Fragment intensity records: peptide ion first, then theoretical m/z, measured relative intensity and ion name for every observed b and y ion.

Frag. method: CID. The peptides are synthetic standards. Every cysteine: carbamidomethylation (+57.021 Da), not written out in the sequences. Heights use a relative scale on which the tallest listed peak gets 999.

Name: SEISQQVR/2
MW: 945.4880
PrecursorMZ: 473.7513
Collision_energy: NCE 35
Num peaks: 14
175.119 160 y1
217.082 749 b2
274.187 170 y2
330.166 370 b3
365.714 480 y6 2+
402.246 200 y3
417.198 100 b4
430.235 30 y7 2+
530.305 190 y4
545.257 60 b5
617.337 999 y5
673.315 90 b6
730.421 939 y6
772.384 190 b7

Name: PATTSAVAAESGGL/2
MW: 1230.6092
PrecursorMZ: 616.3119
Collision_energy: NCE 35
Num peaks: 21
189.123 20 y2
246.145 30 y3
270.145 20 b3
333.177 270 y4
371.193 40 b4
458.225 50 b5
462.219 919 y5
529.262 180 b6
533.257 739 y6
604.294 869 y7
628.330 909 b7
699.367 719 b8
703.362 170 y8
770.404 999 b9
774.399 50 y9
861.431 40 y10
899.447 509 b10
962.479 30 y11
986.479 80 b11
1043.500 30 b12
1100.522 80 b13

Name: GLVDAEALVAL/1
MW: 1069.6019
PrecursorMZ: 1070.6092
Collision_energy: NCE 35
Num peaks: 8
456.245 20 b5
486.329 10 y5
585.288 20 b6
615.371 20 y6
656.325 70 b7
769.409 400 b8
868.477 999 b9
939.515 909 b10

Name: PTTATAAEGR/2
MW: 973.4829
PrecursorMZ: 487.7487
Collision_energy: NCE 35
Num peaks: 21
175.119 113 y1
199.108 196 b2
232.140 330 y2
300.155 103 b3
302.656 21 y6 2+
338.175 72 y7 2+
361.183 103 y3
371.193 247 b4
388.698 31 y8 2+
432.220 268 y4
439.222 72 y9 2+
472.240 484 b5
503.257 422 y5
543.277 31 b6
604.305 773 y6
614.314 93 b7
675.342 741 y7
743.357 216 b8
776.390 999 y8
800.378 103 b9
877.437 237 y9

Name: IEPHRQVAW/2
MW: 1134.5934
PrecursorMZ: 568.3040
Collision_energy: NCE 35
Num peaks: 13
205.097 20 y1
243.134 30 b2
276.134 30 y2
398.714 20 y6 2+
430.741 50 b7 2+
447.241 999 y7 2+
466.259 200 b8 2+
503.261 30 y4
511.762 20 y8 2+
659.362 30 y5
860.474 40 b7
893.474 110 y7
931.511 20 b8

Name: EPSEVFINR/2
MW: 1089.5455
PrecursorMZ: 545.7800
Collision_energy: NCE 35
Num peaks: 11
175.119 60 y1
227.103 10 b2
289.162 689 y2
402.246 879 y3
432.732 180 y7 2+
443.177 10 b4
481.259 20 y8 2+
549.314 999 y4
648.383 669 y5
777.425 50 y6
864.457 60 y7

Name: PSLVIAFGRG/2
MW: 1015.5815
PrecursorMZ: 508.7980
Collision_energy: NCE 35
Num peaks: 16
185.092 80 b2
232.140 20 y2
254.137 10 y5 2+
289.162 150 y3
298.176 240 b3
397.245 569 b4
416.756 10 y8 2+
436.230 360 y4
471.282 320 b9 2+
581.366 180 b6
620.352 999 y6
719.420 380 y7
728.434 100 b7
785.456 10 b8
832.504 210 y8
919.536 90 y9

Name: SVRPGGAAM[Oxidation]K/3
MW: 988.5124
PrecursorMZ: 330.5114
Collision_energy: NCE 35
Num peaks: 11
187.108 80 b2
218.615 10 y4 2+
247.126 10 y5 2+
277.656 10 b6 2+
313.174 40 b7 2+
324.163 10 y7 2+
343.209 20 b3
365.185 50 y3
402.213 999 y8 2+
451.747 80 y9 2+
554.305 10 b6

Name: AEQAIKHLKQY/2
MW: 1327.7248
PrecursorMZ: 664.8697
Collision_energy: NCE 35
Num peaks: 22
201.087 23 b2
310.140 136 y2
329.146 91 b3
400.183 227 b4
438.235 148 y3
446.256 11 b8 2+
465.282 125 y7 2+
500.801 11 y8 2+
510.303 250 b9 2+
513.267 170 b5
551.319 102 y4
574.333 999 b10 2+
629.351 45 y10 2+
641.362 34 b6
688.378 261 y5
778.421 11 b7
816.473 284 y6
891.505 363 b8
929.557 125 y7
1000.594 102 y8
1019.600 443 b9
1128.652 11 y9

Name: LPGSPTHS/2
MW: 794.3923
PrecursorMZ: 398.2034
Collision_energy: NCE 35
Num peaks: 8
211.144 70 b2
341.661 999 y7 2+
345.682 100 b7 2+
355.198 80 b4
441.209 60 y4
528.241 10 y5
585.263 210 y6
682.315 70 y7

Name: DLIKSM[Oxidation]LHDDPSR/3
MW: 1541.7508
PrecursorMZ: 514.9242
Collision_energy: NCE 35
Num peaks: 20
175.119 20 y1
229.118 90 b2
342.202 40 b3
359.204 529 y3
363.662 40 y6 2+
420.204 10 y7 2+
470.297 20 b4
474.231 70 y4
477.758 80 b8 2+
493.722 999 y8 2+
535.271 70 b9 2+
537.238 140 y9 2+
589.258 150 y5
592.784 370 b10 2+
601.285 230 y10 2+
657.827 350 y11 2+
684.827 20 b12 2+
704.365 10 b6
726.317 30 y6
817.449 30 b7

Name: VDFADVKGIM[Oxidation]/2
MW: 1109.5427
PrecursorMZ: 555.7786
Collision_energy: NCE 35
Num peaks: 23
166.053 80 y1
215.103 170 b2
279.137 10 y2
282.165 20 y5 2+
336.159 80 y3
362.171 210 b3
388.203 40 b7 2+
416.714 30 b8 2+
433.208 190 b4
448.731 849 y8 2+
464.254 350 y4
473.256 10 b9 2+
506.244 50 y9 2+
548.235 60 b5
563.322 240 y5
647.304 190 b6
678.349 999 y6
749.386 639 y7
775.398 70 b7
832.420 30 b8
896.455 689 y8
945.504 500 b9
1011.482 100 y9

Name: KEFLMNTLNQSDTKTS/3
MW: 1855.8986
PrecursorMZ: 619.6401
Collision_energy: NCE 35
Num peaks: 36
207.098 57 y2
258.145 23 b2
319.653 11 y6 2+
335.193 57 y3
382.194 11 b6 2+
383.682 45 y7 2+
405.213 45 b3
432.718 204 b7 2+
436.240 114 y4
440.704 307 y8 2+
489.260 159 b8 2+
497.246 79 y9 2+
518.297 148 b4
546.281 204 b9 2+
547.770 148 y10 2+
551.267 477 y5
604.791 250 y11 2+
610.311 647 b10 2+
638.299 340 y6
649.338 136 b5
653.827 102 b11 2+
670.312 102 y12 2+
711.340 159 b12 2+
726.854 45 y13 2+
761.864 193 b13 2+
763.381 125 b6
766.358 114 y7
800.388 68 y14 2+
825.911 976 b14 2+
864.428 261 b7
876.435 999 b15 2+
880.401 477 y8
977.512 284 b8
993.485 23 y9
1091.555 45 b9
1094.532 23 y10

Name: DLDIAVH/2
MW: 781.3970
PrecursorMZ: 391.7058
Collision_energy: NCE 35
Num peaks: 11
156.077 20 y1
229.118 430 b2
255.145 30 y2
277.650 10 y5 2+
326.182 220 y3
334.192 10 y6 2+
344.145 150 b3
439.266 230 y4
457.229 90 b4
528.266 20 b5
554.293 999 y5